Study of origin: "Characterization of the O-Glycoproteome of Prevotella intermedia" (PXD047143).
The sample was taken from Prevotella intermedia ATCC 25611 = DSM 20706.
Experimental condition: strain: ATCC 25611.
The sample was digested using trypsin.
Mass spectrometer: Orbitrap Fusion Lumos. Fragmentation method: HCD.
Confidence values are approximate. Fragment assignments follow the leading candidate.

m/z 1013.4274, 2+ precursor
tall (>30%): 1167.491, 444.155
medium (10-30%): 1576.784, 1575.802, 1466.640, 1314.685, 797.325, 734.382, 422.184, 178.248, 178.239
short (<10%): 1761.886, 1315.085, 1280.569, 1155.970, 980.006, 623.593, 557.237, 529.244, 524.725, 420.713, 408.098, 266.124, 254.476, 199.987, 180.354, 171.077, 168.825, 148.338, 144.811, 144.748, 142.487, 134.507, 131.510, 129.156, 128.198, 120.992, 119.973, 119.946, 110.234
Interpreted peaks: y3 +SC[Carbamidomethyl]R (422.18); y6 +PYD (797.33); y9 +PLC[Carbamidomethyl] (1167.49); y10 +I (1280.57); y12 +GE (1466.64); b2-H2O (171.08); PC[Carbamidomethyl]GE internal (444.16); PC[Carbamidomethyl]GEI internal (557.24)
Putative peptide: STNPC[Carbamidomethyl]GEIPLC[Carbamidomethyl]PYDSC[Carbamidomethyl]R
How sure: high
Modified residues: carbamidomethylation on C5, carbamidomethylation on C11 and carbamidomethylation on C16; Elemental formula: C82H128N24O30S3; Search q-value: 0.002; Cleavage: one end was not made by the enzyme; Stretches of unproven order: S1-C5, G6-E7, P9-C11, P12-D14, S15-R17